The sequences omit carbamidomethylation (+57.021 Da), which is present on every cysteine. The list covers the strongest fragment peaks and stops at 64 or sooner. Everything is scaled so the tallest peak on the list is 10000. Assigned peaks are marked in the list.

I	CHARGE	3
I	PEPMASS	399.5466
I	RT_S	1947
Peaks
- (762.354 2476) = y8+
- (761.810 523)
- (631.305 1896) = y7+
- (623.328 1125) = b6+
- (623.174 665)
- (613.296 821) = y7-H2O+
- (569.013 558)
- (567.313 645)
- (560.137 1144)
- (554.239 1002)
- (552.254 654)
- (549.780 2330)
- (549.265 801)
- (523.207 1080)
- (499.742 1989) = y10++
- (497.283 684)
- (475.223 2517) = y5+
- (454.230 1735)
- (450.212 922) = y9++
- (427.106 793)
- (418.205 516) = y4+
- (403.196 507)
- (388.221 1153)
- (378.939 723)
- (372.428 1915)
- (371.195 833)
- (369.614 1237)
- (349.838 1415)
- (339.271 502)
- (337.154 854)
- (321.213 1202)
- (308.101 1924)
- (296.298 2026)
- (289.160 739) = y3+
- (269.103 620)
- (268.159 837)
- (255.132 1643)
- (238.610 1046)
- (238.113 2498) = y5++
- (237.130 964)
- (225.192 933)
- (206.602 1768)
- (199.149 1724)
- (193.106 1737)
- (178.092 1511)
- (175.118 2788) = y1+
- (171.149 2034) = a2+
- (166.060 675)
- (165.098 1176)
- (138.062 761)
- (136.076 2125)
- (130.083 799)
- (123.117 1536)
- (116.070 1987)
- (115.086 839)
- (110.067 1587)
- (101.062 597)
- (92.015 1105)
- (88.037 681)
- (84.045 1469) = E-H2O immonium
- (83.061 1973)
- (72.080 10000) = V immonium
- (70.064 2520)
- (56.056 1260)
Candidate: VVVHMGVGEGGR
Probability: 99%
Error: +4.0 ppm
Share of listed intensity explained: 35%
Bond coverage: 9 of 11
Source protein: Large ribosomal subunit protein uL5 (rpl5, P50557)
Position in protein: 17-28

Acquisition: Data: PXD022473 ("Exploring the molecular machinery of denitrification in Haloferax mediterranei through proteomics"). Sample organism: Haloferax mediterranei ATCC 33500. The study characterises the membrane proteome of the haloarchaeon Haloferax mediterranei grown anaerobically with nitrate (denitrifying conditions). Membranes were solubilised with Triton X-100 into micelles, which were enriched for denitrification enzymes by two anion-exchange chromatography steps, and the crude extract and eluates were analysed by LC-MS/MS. Conditions of this sample: strain: R-4 (ATCC 33500); material: membrane fraction (detergent micelles); genotype: wild type; treatment: anaerobic with 50 mM nitrate (denitrifying); time: 6 days anaerobic incubation; medium: 20% salt water with 0.5% yeast extract; extract: Triton X-100 solubilised membrane proteins; method: reversed-phase peptide LC, positive ESI QTOF, Auto MS/MS. Protease used: trypsin. The experiment used CID for fragmentation.